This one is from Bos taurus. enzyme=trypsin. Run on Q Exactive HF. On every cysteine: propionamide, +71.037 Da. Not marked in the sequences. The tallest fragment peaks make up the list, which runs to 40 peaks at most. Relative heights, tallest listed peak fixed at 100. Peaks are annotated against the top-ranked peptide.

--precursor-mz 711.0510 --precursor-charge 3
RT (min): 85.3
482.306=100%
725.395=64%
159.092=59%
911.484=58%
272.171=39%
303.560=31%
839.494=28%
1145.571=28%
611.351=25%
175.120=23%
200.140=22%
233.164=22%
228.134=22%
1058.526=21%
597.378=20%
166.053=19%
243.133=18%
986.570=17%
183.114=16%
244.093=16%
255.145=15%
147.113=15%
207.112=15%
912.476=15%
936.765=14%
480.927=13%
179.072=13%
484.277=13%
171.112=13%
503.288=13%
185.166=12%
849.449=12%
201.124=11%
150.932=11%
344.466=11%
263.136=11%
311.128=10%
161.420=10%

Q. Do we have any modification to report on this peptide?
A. No, none.

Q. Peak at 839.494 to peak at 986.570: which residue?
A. With a residue mass of 147.068, phenylalanine (F) matches the gap of 147.076.

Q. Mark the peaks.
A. 175.12 -> y1 +R | 272.17 -> y2 +P | 482.31 -> y4 +PI | 611.35 -> y5 +E | 725.40 -> y6 +N | 911.48 -> y7 +W | 1058.53 -> y8 +F | 1145.57 -> y9 +S | 597.38 -> b5 | 839.49 -> b7 +LE | 986.57 -> b8 +F | 255.15 -> y2-NH3 | 243.13 -> int LE | 244.09 -> int NE | 503.29 -> int LLEF | 159.09 -> imm. W

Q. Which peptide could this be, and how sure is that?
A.
1. KNQLLLEFSFWNEPIPR: high, 99%